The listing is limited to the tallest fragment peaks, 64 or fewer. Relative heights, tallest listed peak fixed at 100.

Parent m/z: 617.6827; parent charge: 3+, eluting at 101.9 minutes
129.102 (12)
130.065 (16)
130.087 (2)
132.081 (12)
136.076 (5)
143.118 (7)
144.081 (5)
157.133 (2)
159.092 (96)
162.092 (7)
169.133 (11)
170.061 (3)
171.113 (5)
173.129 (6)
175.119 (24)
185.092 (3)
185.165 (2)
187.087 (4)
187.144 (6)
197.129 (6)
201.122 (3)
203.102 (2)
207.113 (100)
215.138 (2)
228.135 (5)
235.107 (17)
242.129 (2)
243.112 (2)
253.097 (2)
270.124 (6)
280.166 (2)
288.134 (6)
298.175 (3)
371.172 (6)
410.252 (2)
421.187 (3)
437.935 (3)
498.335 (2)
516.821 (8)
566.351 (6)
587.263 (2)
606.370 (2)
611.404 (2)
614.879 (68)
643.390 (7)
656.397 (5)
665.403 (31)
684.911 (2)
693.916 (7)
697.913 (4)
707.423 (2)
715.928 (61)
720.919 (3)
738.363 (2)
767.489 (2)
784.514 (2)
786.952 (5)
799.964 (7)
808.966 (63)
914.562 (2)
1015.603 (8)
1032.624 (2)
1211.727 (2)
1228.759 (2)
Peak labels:
- y1 +R, 175.119
- y7, 784.514
- y9 +TF, 1032.624
- y9++, 516.821
- y10++ +V, 566.351
- y11 +P, 1228.759
- y11++, 614.879
- y12++ +T, 665.403
- y13++ +T, 715.928
- y14++ +W, 808.966
- b2 +SF, 235.107
- b3 +W, 421.187
- y5-NH3, 611.404
- y7-NH3, 767.489
- y8-NH3, 914.562
- y9-NH3, 1015.603
- y11-NH3, 1211.727
- y11-NH3++, 606.370
- y12-H2O++, 656.397
- y14-H2O++, 799.964
- a2, 207.113
- internal PV-CO, 169.133
- internal VT-CO, 173.129
- internal TT-H2O, 185.092
- internal PV, 197.129
- internal VT, 201.122
- internal TT, 203.102
- internal WT-H2O, 270.124
- internal TPV-H2O, 280.166
- internal WT, 288.134
- internal TPV, 298.175
- imm W, 159.092
Top hit: SFWTTPVTFGVLALRR [0.99]
Mass error: +3.2 ppm; Share of listed intensity explained: 79%; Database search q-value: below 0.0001; Source protein: Uncharacterized protein (MXAN_4181, Q1D4R7); Taxon: Myxococcus xanthus; Neutral mass: 1850.026 Da

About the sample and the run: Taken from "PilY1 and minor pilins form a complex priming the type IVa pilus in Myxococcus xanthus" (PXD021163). The analysed material came from Myxococcus xanthus DK 1622. Conditions of this sample: strain: DK1622 derivative. For digestion, trypsin was used. The peptides were measured on Q Exactive.